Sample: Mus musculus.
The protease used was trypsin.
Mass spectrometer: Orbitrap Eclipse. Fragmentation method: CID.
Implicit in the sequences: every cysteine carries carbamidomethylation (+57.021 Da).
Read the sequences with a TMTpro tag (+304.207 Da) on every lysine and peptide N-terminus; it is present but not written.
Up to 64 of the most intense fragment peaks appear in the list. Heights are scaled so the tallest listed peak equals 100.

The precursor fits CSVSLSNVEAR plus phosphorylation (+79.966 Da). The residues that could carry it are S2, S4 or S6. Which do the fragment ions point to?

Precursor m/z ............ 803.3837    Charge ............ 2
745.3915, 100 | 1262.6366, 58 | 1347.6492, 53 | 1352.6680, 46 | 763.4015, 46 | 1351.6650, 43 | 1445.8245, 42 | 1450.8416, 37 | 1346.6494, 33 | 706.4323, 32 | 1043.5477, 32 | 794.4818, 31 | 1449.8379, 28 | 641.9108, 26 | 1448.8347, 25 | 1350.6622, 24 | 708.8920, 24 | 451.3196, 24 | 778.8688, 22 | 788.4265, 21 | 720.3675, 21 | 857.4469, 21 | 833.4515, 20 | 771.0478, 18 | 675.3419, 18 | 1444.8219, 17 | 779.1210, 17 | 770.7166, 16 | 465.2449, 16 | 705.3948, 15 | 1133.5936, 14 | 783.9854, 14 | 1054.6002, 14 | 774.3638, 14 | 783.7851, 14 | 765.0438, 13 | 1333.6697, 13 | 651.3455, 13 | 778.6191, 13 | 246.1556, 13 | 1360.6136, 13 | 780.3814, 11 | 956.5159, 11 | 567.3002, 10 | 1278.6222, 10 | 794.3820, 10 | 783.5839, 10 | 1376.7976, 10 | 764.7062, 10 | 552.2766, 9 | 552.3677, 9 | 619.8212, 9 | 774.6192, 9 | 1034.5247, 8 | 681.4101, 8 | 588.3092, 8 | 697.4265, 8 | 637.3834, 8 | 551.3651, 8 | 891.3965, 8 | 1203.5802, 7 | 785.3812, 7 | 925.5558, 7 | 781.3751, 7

S4 bears the modification, and the peptide is CSVS[Phospho]LSNVEAR. The fragment evidence, b2+ at 552.2766 and b3+ at 651.3455, agrees with S4 but not with S2. Take y6+ at 675.3419 and y7+ at 788.4265: this evidence fits S4 and not S6.

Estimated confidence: confident, 99%
Annotation: 246.1556 [y2+] | 465.2449 [b1+] | 552.2766 [b2+] | 588.3092 [y5+] | 651.3455 [b3+] | 675.3419 [y6+] | 720.3675 [b4-H3PO4+] | 788.4265 [y7+] | 794.3820 [p-H2O++] | 833.4515 [b5-H3PO4+] | 857.4469 [y8-H3PO4+] | 956.5159 [y9-H3PO4+] | 1034.5247 [b7-H3PO4+] | 1043.5477 [y10-H3PO4+] | 1133.5936 [b8-H3PO4+] | 1262.6366 [b9-H3PO4+] | 1333.6697 [b10-H3PO4+] | 1360.6136 [b9+]